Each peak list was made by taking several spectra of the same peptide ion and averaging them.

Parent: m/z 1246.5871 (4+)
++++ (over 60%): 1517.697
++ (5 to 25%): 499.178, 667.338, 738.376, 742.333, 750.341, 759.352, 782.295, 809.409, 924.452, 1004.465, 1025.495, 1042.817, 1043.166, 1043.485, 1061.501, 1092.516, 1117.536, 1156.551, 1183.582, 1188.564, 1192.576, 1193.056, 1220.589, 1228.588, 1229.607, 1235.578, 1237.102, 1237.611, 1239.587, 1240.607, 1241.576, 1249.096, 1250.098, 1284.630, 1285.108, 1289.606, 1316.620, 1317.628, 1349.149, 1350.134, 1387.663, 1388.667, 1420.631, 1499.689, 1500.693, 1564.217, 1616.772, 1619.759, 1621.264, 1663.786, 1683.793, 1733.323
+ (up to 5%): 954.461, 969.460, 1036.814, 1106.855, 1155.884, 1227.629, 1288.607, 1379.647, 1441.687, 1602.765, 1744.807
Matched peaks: 667.338 [y6]; 738.376 [y7]; 809.409 [y8]; 924.452 [y9]; 1025.495 [y10]; 1188.564 [y11]; 1289.606 [y12]; 1420.631 [y13]; 1517.697 [y14]; 759.352 [y14++]; 1616.772 [y15]; 1744.807 [y16]; 1350.134 [y25++]; 499.178 [b5]; 782.295 [b8]; 1061.501 [b20++]; 1192.576 [b22++]; 1249.096 [b23++]; 1284.630 [b24++]; 1349.149 [b25++]; 1441.687 [b27++]; 1042.817 [b29+++]; 1499.689 [y14-H2O]; 1500.693 [y14-NH3]; 750.341 [y14-H2O++]; 1235.578 [y23-NH3++]; 1183.582 [b22-H2O++]; 1240.607 [b23-NH3++]; 1043.166 [b29+++ M+1]; 1043.485 [b29+++ M+2]
Interpretation: DGPDNPAN[Deamidated]GPRPLYNVEKDAYVLAEGQN[Deamidated]ELQVPMTYTDAAGNTFTK (probable, 85%); something unlisted (unlikely, 15%)
Formula: C217H328N56O77S | Calculated mass: 4982.3193 Da | Share of listed intensity explained: 62% | Protein: Membrane protein insertase YidC (yidC, P25714) | Taxon: Escherichia coli | Stretches of unproven order: D1-N5, P6-N8, G9-A20, G26-Q27, N28-E29, G41-K46

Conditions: The sample material stems from Escherichia coli. Spectra were acquired by HCD fragmentation.